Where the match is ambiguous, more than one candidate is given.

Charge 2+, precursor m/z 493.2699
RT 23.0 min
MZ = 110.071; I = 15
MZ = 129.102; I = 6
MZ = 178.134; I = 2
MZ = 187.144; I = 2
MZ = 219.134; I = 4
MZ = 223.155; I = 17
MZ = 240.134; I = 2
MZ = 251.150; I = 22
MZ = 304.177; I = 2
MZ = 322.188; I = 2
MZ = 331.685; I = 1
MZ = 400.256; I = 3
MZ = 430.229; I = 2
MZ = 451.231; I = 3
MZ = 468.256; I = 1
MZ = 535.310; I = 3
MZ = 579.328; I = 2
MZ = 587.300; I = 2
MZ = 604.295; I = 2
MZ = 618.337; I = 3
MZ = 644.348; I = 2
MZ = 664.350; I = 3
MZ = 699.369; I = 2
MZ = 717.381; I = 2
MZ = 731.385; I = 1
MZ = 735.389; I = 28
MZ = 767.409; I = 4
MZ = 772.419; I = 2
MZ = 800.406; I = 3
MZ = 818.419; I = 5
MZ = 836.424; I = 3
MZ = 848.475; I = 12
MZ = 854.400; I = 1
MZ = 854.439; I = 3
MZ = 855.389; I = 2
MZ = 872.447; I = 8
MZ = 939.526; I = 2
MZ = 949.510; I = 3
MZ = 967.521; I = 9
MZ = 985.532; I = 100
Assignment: HLAEKTSSL
Probability correct: 99%
Other candidates: nothing close
Elemental formula: C42H72N12O15; Theoretical neutral mass: 984.5240 Da; Error: +1.3 ppm; Matched intensity: 79%; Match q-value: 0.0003; Protein: Protein virilizer homolog (VIRMA, Q69YN4); Position in protein: 572-580; Organism: Homo sapiens; Measured neutral mass: 984.525 Da
Identified fragments: 110.071 imm. H | 219.134 y2 | 223.155 a2 | 251.150 b2 | 304.177 b3-H2O | 322.188 b3 | 331.685 b6-H2O++ | 430.229 int(AEKT) | 451.231 b4 | 535.310 y5 | 579.328 b5 | 664.350 y6 | 717.381 y7-H2O | 735.389 y7 | 767.409 b7 | 836.424 b8-H2O | 848.475 y8 | 854.439 b8 | 985.532 precursor

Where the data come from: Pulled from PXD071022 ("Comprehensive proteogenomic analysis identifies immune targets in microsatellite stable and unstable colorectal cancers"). The sample was sourced from Homo sapiens. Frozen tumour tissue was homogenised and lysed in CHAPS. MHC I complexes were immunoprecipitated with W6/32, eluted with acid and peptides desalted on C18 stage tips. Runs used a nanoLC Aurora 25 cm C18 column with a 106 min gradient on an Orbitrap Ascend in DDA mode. Recorded for this sample: material: primary tumor tissue (colon); clinical group: colorectal adenocarcinoma; extract: HLA class I peptides (W6/32 immunoprecipitation). The experiment did not involve protease digestion of the sample. Instrument for these spectra: Orbitrap Ascend.